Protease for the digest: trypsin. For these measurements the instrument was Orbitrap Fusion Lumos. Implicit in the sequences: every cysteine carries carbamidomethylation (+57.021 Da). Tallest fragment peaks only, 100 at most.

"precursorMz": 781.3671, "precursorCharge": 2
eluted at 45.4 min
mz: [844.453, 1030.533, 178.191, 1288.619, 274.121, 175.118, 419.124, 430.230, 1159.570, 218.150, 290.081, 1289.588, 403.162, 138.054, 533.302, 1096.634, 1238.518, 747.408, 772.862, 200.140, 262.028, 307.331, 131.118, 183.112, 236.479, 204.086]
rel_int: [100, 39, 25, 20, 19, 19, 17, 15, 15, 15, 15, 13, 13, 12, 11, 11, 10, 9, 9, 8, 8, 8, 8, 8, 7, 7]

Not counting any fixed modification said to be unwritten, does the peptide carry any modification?
No, nothing to report.

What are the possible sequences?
{"LCEEWPVDETKR": 0.99}

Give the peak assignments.
175.118 (y1+); 274.121 (b2+); 290.081 (internal-CE); 403.162 (b3+); 419.124 (internal-CEE); 533.302 (y4+); 747.408 (y6+); 772.862 (precursor-NH3++); 844.453 (y7+); 1030.533 (y8+); 1159.570 (y9+); 1288.619 (y10+)

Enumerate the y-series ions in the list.
y1, y4, y6, y7, y8, y9 and y10.